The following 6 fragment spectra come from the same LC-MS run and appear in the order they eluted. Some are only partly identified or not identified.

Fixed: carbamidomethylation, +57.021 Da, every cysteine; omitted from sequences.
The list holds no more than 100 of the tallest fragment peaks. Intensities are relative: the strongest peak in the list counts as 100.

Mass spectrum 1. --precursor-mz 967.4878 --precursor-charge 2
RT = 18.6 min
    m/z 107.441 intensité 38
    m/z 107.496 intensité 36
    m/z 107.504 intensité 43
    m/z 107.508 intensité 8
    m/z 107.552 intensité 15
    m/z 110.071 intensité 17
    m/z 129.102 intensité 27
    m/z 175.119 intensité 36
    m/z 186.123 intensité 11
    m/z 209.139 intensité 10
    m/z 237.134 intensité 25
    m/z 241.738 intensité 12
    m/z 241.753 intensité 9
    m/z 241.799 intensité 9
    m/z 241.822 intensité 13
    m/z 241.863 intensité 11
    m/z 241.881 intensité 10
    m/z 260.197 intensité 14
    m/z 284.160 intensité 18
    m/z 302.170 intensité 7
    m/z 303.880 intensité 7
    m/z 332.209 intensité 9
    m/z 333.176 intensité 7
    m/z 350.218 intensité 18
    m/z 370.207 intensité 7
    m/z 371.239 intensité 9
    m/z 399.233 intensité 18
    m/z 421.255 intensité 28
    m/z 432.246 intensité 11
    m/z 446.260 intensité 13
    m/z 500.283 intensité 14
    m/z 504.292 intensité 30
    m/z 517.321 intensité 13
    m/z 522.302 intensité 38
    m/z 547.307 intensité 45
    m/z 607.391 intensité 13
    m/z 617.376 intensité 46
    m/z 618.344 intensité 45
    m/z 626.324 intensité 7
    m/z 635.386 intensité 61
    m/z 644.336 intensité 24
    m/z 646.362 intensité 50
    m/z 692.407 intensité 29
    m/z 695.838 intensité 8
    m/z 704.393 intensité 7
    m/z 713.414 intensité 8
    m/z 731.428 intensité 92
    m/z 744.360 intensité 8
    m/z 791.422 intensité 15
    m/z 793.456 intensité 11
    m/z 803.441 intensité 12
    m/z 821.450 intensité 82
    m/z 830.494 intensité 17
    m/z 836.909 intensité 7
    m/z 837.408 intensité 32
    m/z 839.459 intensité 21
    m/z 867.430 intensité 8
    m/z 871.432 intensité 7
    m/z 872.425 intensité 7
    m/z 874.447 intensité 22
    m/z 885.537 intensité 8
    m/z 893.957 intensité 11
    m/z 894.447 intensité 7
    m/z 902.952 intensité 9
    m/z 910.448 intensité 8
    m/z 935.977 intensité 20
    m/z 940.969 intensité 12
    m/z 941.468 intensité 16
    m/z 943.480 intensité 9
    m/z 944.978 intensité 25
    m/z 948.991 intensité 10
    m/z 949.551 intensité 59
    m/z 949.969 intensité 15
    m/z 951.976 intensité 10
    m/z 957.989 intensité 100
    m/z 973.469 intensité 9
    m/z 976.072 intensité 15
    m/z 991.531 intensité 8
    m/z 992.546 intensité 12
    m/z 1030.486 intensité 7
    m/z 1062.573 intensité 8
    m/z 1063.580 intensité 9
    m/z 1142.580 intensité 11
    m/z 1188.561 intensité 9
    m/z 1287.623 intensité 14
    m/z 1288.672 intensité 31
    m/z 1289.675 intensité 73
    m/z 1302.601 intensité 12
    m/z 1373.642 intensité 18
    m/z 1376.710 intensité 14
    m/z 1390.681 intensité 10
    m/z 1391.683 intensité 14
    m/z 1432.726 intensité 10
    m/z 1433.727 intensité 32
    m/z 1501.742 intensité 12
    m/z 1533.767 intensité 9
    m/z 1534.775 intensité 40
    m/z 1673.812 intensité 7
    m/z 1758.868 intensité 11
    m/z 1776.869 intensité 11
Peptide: ISTLQANSQTQDESVRR with an M+1 precursor
ID confidence: very likely, 90%
Next best: -
Marked peaks: 175.119: y(1) | 517.321: y(4) | 646.362: y(5) | 1390.681: y(12) | 695.838: y(12)^2+ | 910.448: y(16)^2+ | 302.170: b(3) | 943.480: b(9) | 1287.623: b(12) | 1758.868: b(16) | 744.360: y(6)-NH3 | 871.432: y(7)-H2O | 872.425: y(7)-NH3 | 973.469: y(8)-NH3 | 1188.561: y(10)-NH3 | 1302.601: y(11)-NH3 | 1373.642: y(12)-NH3 | 284.160: b(3)-H2O | 957.989: parent-H2O^2+ | 1391.683: y(12) 13C

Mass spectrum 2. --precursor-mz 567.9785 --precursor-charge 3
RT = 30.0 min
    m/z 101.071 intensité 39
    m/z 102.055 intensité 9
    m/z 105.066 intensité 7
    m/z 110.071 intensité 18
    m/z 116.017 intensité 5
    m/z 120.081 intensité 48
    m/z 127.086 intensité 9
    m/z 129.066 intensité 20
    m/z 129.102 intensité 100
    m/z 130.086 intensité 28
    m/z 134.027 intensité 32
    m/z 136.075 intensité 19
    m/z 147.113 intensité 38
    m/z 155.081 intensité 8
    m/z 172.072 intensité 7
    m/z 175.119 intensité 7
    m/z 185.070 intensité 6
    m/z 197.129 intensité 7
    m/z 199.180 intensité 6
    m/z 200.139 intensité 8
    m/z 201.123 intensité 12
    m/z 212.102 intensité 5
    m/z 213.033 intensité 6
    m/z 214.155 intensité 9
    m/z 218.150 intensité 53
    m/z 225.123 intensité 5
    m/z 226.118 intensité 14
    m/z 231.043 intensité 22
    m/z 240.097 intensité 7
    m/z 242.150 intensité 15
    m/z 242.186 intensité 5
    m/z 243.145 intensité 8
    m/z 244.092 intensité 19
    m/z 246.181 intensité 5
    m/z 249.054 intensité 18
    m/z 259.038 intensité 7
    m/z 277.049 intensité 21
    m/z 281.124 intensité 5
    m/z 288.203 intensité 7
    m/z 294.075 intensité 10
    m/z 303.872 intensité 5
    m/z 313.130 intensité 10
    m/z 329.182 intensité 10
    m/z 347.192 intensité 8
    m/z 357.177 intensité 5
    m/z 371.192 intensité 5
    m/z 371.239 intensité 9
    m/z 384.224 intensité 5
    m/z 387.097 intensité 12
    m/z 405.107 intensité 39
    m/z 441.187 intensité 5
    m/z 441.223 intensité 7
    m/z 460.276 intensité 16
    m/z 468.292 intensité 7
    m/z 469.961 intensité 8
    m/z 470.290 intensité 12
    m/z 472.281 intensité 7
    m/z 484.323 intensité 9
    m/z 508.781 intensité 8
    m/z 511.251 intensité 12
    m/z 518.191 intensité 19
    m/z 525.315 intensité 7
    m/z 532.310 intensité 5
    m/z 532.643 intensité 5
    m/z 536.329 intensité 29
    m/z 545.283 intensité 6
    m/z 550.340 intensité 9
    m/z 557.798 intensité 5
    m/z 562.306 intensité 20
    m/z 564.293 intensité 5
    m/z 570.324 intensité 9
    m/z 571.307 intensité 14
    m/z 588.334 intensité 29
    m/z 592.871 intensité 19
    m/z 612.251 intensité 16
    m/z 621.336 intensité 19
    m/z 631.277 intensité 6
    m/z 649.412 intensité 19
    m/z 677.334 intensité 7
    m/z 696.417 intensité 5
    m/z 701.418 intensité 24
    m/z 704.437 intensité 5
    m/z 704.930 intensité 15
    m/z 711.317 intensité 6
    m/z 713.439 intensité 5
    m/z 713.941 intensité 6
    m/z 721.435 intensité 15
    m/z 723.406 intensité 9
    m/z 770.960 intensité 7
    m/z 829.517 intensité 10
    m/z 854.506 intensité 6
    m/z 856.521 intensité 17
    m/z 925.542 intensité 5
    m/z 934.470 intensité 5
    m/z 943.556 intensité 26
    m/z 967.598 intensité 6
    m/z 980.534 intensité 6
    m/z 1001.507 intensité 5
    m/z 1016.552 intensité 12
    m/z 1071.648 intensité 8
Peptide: CDQ(deam)LIKNKIQLEAK
ID confidence: likely, 65%
Next best: -
Marked peaks: 147.113: y(1) | 218.150: y(2) | 347.192: y(3) | 460.276: y(4) | 588.334: y(5) | 701.418: y(6) | 829.517: y(7) | 943.556: y(8) | 472.281: y(8)^2+ | 1071.648: y(9) | 536.329: y(9)^2+ | 592.871: y(10)^2+ | 649.412: y(11)^2+ | 405.107: b(3) | 518.191: b(4) | 631.277: b(5) | 1001.507: b(8) | 557.798: b(9)^2+ | 129.102: y(1)-H2O | 130.086: y(1)-NH3 | 200.139: y(2)-H2O | 201.123: y(2)-NH3 | 329.182: y(3)-H2O | 570.324: y(5)-H2O | 571.307: y(5)-NH3 | 925.542: y(8)-H2O | 704.930: y(12)-H2O^2+ | 387.097: b(3)-H2O | 562.306: parent-NH3^3+ | 371.192: int QLE | 371.239: int KNK | 484.323: int IKNK | 101.071: imm Q | 102.055: imm E

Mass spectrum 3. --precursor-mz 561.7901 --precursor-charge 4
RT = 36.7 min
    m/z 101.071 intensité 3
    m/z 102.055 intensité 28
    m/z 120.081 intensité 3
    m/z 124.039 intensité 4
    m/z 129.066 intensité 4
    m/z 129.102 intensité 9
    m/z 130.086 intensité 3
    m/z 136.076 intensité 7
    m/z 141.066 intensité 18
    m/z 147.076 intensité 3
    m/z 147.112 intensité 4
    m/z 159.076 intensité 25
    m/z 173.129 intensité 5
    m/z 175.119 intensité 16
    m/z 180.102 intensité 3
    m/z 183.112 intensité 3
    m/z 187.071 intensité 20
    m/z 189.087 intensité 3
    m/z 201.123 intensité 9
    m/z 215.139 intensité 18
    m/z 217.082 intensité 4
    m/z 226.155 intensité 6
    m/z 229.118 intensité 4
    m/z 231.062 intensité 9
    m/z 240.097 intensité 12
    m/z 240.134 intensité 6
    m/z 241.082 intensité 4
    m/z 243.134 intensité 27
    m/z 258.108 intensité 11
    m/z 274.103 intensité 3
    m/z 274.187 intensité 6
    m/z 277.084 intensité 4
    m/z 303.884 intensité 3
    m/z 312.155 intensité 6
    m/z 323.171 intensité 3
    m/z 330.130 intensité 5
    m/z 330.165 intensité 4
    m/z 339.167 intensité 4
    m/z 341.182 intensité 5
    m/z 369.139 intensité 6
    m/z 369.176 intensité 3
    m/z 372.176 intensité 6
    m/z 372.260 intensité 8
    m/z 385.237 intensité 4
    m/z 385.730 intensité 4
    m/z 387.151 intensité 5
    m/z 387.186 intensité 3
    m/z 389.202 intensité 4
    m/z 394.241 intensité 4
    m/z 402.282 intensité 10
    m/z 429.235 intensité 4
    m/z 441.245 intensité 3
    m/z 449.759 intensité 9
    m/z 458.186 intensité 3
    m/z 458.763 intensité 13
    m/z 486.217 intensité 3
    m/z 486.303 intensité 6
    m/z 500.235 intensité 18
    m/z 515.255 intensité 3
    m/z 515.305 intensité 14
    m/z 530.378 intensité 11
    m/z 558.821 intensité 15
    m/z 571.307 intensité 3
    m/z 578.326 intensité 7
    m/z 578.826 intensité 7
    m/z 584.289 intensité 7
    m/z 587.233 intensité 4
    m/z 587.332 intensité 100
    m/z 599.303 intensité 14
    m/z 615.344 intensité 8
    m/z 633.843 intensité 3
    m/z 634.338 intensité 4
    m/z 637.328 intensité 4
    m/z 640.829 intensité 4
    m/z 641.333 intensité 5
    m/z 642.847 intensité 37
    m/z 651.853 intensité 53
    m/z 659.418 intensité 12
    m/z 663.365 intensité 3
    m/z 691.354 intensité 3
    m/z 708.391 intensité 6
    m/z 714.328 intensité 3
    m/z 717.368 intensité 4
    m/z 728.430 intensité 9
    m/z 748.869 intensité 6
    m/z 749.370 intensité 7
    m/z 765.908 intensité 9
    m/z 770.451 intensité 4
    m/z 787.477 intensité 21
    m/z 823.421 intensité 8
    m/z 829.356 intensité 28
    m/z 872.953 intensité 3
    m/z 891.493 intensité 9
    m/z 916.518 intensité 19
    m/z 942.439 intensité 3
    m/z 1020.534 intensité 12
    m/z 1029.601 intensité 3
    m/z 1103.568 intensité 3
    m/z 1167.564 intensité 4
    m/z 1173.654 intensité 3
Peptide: LEQ(deam)QVDDLEGSLEQEKKVR
ID confidence: very likely, 90%
Next best: LEQQ(deam)VDDLEGSLEQEKKVR (long shot, 5%)
Marked peaks under the best match: 175.119: y(1) | 274.187: y(2) | 402.282: y(3) | 530.378: y(4) | 659.418: y(5) | 787.477: y(6) | 394.241: y(6)^2+ | 916.518: y(7) | 458.763: y(7)^2+ | 1029.601: y(8) | 515.305: y(8)^2+ | 558.821: y(9)^2+ | 1173.654: y(10) | 587.332: y(10)^2+ | 651.853: y(11)^2+ | 708.391: y(12)^2+ | 765.908: y(13)^2+ | 823.421: y(14)^2+ | 872.953: y(15)^2+ | 243.134: b(2) | 372.176: b(3) | 500.235: b(4) | 599.303: b(5) | 714.328: b(6) | 829.356: b(7) | 942.439: b(8) | 770.451: y(6)-NH3 | 385.237: y(6)-H2O^2+ | 385.730: y(6)-NH3^2+ | 449.759: y(7)-H2O^2+ | 578.326: y(10)-H2O^2+ | 642.847: y(11)-H2O^2+ | 215.139: a(2) | 571.307: a(5) | 159.076: int EG-CO | 173.129: int SL-CO | 183.112: int SL-H2O | 187.071: int EG | 201.123: int SL | 229.118: int DL | 231.062: int DD | 258.108: int Q(deam)Q | 274.103: int EGS | 312.155: int SLE-H2O | 330.130: int VDD | 330.165: int SLE | 369.139: int EQ(deam)Q-H2O | 387.151: int EQ(deam)Q | 387.186: int LEGS | 458.186: int QVDD | 486.217: int EQ(deam)QV | 101.071: imm Q | 102.055: imm E | 578.826: y(10)-H2O^2+ 13C

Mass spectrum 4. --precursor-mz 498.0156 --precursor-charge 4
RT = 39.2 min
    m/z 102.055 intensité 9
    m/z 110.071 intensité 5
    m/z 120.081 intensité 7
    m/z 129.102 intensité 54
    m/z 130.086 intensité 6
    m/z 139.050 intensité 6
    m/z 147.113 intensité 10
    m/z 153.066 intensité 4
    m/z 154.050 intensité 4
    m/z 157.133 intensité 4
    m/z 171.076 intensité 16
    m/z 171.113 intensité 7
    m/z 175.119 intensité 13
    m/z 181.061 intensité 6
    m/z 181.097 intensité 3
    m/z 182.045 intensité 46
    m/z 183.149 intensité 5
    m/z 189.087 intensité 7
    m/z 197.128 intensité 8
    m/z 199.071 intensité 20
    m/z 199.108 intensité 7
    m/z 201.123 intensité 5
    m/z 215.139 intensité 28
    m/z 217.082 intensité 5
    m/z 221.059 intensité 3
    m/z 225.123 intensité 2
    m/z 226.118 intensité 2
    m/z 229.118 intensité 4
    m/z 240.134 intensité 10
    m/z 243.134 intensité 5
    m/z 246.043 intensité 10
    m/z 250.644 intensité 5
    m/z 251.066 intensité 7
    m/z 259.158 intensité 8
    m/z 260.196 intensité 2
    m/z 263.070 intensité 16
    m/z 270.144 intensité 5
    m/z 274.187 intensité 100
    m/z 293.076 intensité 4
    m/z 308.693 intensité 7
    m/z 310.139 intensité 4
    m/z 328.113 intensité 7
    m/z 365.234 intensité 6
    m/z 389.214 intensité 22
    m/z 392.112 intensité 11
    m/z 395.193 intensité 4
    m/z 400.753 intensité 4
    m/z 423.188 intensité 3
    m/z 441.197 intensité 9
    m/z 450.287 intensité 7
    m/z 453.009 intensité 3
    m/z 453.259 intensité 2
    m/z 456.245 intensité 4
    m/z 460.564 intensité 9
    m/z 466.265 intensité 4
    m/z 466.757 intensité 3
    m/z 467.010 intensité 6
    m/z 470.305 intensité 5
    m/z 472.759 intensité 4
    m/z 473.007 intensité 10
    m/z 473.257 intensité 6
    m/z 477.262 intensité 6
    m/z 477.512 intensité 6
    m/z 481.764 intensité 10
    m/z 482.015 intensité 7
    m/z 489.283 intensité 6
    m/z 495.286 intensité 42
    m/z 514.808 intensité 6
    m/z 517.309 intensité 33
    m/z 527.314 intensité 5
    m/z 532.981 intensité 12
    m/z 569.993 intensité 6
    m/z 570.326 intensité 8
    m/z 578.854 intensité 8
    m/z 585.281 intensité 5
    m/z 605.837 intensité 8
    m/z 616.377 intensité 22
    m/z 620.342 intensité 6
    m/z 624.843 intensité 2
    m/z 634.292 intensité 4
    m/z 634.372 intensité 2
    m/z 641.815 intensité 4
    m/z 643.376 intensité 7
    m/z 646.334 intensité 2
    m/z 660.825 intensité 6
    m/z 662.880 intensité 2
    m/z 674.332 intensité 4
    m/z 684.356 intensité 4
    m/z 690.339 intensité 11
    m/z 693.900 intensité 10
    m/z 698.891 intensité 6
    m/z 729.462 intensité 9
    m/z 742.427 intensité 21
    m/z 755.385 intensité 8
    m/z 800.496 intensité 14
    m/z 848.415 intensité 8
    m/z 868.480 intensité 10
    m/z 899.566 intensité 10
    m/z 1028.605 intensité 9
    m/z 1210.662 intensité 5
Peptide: DM(ox)ELPTEKEVALVKDVR with an M+1 precursor
ID confidence: near certain, 99%
Next best: -
Marked peaks: 175.119: y(1) | 274.187: y(2) | 389.214: y(3) | 517.309: y(4) | 259.158: y(4)^2+ | 616.377: y(5) | 308.693: y(5)^2+ | 729.462: y(6) | 365.234: y(6)^2+ | 800.496: y(7) | 400.753: y(7)^2+ | 899.566: y(8) | 450.287: y(8)^2+ | 1028.605: y(9) | 514.808: y(9)^2+ | 578.854: y(10)^2+ | 643.376: y(11)^2+ | 693.900: y(12)^2+ | 742.427: y(13)^2+ | 495.286: y(13)^3+ | 532.981: y(14)^3+ | 263.070: b(2) | 392.112: b(3) | 250.644: y(4)-NH3^2+ | 634.372: y(11)-H2O^2+ | 199.071: b(2)-CH4SO | 328.113: b(3)-CH4SO | 441.197: b(4)-CH4SO | 481.764: parent-CH4SO^4+ | 171.113: int VA | 181.097: int PT-H2O | 199.108: int PT | 201.123: int EV-CO | 215.139: int EL-CO | 225.123: int EL-H2O | 229.118: int EV | 243.134: int EL | 456.245: int PTEK | 684.356: int PTEKEV | 102.055: imm E | 482.015: parent-CH4SO^4+ 13C

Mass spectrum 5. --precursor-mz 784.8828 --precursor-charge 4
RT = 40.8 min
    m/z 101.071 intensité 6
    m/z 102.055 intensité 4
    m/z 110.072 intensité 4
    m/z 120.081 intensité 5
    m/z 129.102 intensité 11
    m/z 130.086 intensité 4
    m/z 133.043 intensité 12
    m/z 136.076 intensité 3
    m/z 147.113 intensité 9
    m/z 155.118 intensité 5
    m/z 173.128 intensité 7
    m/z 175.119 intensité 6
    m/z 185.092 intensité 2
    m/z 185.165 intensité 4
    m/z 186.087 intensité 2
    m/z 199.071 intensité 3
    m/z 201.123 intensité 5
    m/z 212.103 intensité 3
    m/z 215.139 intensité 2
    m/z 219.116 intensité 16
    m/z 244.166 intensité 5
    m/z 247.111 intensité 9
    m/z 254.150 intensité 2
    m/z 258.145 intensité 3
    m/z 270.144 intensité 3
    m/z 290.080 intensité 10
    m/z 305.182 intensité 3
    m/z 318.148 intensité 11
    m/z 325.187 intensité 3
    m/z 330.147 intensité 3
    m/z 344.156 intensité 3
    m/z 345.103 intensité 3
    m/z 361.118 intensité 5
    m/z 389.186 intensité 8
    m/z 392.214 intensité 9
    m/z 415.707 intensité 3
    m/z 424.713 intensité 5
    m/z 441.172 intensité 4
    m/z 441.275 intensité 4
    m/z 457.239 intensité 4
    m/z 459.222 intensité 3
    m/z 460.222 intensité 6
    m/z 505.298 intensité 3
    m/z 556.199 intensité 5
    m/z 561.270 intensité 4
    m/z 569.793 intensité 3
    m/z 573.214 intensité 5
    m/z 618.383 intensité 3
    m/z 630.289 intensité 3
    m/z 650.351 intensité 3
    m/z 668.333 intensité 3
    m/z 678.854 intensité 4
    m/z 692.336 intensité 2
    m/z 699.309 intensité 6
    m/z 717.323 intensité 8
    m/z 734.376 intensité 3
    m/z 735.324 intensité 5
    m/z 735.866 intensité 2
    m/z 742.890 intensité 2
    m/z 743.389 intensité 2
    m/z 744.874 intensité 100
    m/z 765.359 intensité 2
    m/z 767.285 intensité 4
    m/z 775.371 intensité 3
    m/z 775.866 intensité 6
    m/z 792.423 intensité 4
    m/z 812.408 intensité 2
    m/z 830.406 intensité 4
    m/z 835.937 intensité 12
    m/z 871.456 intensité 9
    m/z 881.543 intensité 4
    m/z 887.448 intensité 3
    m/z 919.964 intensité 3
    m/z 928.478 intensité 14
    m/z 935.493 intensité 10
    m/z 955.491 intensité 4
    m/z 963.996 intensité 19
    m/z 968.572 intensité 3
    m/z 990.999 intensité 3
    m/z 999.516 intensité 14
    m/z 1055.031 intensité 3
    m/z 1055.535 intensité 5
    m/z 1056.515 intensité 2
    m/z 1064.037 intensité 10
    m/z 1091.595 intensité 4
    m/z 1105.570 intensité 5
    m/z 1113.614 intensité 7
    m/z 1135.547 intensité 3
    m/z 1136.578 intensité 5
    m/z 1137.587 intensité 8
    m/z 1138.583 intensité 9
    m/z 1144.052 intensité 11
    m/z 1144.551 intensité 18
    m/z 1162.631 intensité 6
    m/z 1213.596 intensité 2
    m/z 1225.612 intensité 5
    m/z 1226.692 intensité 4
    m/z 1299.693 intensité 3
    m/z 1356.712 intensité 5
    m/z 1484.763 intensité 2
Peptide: M(ox)VAAATSSLCEAANASVQGHASEEKLISSAK with an M+2 precursor
ID confidence: near certain, 99%
Next best: -
Marked peaks: 147.113: y(1) | 305.182: y(3) | 392.214: y(4) | 505.298: y(5) | 618.383: y(6) | 1091.595: y(10) | 1162.631: y(11) | 1299.693: y(12) | 650.351: y(12)^2+ | 1356.712: y(13) | 678.854: y(13)^2+ | 1484.763: y(14) | 742.890: y(14)^2+ | 792.423: y(15)^2+ | 835.937: y(16)^2+ | 871.456: y(17)^2+ | 928.478: y(18)^2+ | 963.996: y(19)^2+ | 999.516: y(20)^2+ | 1064.037: y(21)^2+ | 1144.052: y(22)^2+ | 247.111: b(2) | 318.148: b(3) | 389.186: b(4) | 460.222: b(5) | 561.270: b(6) | 129.102: y(1)-H2O | 130.086: y(1)-NH3 | 201.123: y(2)-NH3 | 734.376: y(14)-NH3^2+ | 919.964: y(18)-NH3^2+ | 955.491: y(19)-NH3^2+ | 990.999: y(20)-NH3^2+ | 1055.031: y(21)-H2O^2+ | 1135.547: y(22)-NH3^2+ | 254.150: b(3)-CH4SO | 325.187: b(4)-CH4SO | 630.289: b(7)-H2O | 717.323: b(8)-H2O | 830.406: b(9)-H2O | 219.116: a(2) | 186.087: int AN | 258.145: int EK | 290.080: int CE | 344.156: int ANAS | 361.118: int CEA | 101.071: imm Q | 102.055: imm E | 110.072: imm H | 133.043: imm C(cam) | 743.389: y(14)^2+ 13C | 1055.535: y(21)-H2O^2+ 13C | 1144.551: y(22)^2+ 13C

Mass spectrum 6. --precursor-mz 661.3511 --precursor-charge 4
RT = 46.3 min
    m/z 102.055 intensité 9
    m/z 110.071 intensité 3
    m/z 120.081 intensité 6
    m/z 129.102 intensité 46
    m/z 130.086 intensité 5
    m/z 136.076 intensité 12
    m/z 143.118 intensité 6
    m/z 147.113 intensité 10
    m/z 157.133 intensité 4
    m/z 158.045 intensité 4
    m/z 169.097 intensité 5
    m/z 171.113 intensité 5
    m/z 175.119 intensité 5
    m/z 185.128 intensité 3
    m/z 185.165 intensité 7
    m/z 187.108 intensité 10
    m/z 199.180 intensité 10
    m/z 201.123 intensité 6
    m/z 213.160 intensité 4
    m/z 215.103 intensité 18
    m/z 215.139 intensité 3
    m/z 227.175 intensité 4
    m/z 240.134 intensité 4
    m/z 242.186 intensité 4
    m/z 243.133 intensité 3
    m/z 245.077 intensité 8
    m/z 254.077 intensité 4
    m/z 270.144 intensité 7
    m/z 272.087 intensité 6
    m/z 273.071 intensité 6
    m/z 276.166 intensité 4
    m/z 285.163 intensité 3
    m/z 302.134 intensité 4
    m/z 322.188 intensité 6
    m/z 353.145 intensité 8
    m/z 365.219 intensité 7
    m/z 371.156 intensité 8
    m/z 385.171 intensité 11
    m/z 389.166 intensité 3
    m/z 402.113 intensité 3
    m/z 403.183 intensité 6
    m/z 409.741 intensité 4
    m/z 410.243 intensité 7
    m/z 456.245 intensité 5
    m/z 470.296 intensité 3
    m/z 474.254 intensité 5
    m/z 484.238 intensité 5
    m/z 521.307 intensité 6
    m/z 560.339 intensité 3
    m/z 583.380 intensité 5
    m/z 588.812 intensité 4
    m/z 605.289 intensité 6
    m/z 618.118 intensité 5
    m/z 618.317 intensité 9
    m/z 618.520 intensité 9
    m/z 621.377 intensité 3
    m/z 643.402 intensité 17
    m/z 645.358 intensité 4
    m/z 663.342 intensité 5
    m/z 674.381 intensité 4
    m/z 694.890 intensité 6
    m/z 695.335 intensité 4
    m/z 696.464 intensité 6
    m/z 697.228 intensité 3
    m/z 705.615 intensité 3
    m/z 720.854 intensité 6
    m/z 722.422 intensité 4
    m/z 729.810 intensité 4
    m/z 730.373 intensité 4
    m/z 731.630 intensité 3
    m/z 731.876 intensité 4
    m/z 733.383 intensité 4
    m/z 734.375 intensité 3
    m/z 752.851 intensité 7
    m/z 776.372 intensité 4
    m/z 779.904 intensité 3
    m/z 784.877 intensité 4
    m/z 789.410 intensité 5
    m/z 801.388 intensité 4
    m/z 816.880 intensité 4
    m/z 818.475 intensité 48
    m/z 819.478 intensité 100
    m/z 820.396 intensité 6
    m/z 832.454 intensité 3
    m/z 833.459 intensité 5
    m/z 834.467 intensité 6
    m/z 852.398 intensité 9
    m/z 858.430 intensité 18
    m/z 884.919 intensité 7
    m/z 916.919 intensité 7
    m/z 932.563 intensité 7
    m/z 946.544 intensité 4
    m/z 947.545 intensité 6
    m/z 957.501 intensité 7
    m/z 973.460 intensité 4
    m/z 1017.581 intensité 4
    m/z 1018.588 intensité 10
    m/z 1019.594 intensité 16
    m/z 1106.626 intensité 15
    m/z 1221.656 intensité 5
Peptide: IIKEVLLEAQDM(ox)AVRDHNVEFR with an M+1 precursor
ID confidence: very likely, 90%
Next best: -
Marked peaks: 175.119: y(1) | 322.188: y(2) | 695.335: y(11)^2+ | 752.851: y(12)^2+ | 816.880: y(13)^2+ | 852.398: y(14)^2+ | 916.919: y(15)^2+ | 973.460: y(16)^2+ | 227.175: b(2) | 583.380: b(5) | 696.464: b(6) | 663.342: y(11)-CH4SO^2+ | 720.854: y(12)-CH4SO^2+ | 784.877: y(13)-CH4SO^2+ | 820.396: y(14)-CH4SO^2+ | 884.919: y(15)-CH4SO^2+ | 560.339: b(10)-H2O^2+ | 199.180: a(2) | 102.055: imm E | 110.071: imm H | 120.081: imm F

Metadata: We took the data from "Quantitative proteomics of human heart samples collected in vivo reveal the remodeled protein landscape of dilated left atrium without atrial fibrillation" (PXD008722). Taxon: Homo sapiens. Sample conditions: material: right atrium biopsy; clinical group: mitral valve regurgitation; fraction: 11. Digestion was done with trypsin. Data were collected with HCD fragmentation on Q Exactive.